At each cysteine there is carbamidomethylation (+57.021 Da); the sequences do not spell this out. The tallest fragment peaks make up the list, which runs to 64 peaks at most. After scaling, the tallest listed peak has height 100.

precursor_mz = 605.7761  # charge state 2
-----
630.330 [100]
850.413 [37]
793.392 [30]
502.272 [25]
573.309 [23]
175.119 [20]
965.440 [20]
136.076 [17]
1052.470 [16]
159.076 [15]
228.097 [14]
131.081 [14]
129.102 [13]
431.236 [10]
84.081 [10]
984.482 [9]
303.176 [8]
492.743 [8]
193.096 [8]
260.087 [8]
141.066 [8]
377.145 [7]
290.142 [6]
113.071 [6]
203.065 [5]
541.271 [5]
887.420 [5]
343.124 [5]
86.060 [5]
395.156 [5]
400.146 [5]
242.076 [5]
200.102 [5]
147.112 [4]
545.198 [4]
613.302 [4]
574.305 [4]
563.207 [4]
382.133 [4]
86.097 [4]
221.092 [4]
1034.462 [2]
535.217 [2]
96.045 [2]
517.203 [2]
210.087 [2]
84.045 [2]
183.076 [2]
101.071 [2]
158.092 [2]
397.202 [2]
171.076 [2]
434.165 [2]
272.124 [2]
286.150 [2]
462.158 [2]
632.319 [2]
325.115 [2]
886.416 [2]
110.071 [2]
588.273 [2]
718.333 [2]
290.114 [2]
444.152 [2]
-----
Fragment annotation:
- 175.119: y1
- 303.176: y2
- 431.236: y3
- 502.272: y4
- 573.309: y5
- 630.330: y6
- 793.392: y7
- 397.202: y7++
- 850.413: y8
- 965.440: y9
- 1052.470: y10
- 159.076: b2
- 158.092: y1-NH3
- 286.150: y2-NH3
- 613.302: y6-NH3
- 1034.462: y10-H2O
- 141.066: b2-H2O
- 228.097: b3-H2O
- 343.124: b4-H2O
- 400.146: b5-H2O
- 563.207: b6-H2O
- 131.081: a2
- 193.096: internal GY-CO
- 200.102: internal AQ
- 203.065: internal SN[+0.9840]
- 221.092: internal GY
- 242.076: internal SN[+0.9840]G-H2O
- 260.087: internal SN[+0.9840]G
- 84.045: imm. Q-NH3
- 101.071: imm. Q
- 136.076: imm. Y
Peptide matches:
#1 GTSN[+0.9840]GYGAAQQR - very strong, 99%
Mods: deamidation on N4 | Chemical formula: C48H75N17O20 | Monoisotopic mass: 1209.5374 Da | Precursor mass error: +0.2 ppm | Explained intensity: 76% | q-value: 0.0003 | Neutral mass: 1209.538 Da | Stretches of unproven order: G1-T2

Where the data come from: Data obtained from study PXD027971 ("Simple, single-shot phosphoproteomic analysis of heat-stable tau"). The study covers Macaca mulatta and Rattus norvegicus. Recorded for this sample: material: dorsolateral prefrontal cortex; time: 15.5 years of age; age group: young; extract: heat-stable fraction, total lysate (unenriched). The protease here was trypsin. The instrument was Q Exactive.